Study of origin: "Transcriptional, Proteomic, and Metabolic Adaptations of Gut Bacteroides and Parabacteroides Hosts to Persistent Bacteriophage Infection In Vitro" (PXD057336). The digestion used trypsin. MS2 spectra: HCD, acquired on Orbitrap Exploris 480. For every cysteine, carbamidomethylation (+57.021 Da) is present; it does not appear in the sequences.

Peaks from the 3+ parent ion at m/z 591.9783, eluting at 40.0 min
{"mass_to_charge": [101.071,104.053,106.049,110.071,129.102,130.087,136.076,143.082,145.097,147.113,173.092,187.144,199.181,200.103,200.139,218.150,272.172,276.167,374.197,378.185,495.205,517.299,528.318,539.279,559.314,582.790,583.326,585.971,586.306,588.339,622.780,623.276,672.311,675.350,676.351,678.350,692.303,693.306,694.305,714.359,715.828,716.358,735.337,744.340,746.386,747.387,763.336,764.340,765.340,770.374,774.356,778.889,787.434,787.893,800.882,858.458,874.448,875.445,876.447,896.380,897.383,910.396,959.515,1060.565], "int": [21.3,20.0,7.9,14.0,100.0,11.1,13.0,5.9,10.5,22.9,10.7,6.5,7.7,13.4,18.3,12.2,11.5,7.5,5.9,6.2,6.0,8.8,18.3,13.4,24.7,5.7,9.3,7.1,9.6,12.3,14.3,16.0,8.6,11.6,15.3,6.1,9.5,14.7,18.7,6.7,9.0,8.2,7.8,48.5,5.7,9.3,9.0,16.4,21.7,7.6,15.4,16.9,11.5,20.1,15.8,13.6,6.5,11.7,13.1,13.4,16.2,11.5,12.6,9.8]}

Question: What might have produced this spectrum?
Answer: AKETFHTTAAQAGEIAK
How sure: 99%

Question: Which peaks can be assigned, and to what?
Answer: 129.102 y1-H2O, 147.113 y1, 101.071 Imm-Q, 787.893 y15²⁺, 200.139 b2, 778.889 b15²⁺, 110.071 Imm-H, 959.515 y10, 588.339 y6, 218.150 y2, 787.434 y8, 130.087 y1-NH3, 1060.565 y11, 586.306 prec-NH3³⁺, 517.299 y5, 770.374 b15-NH3²⁺, 585.971 prec-H2O³⁺, 714.359 b6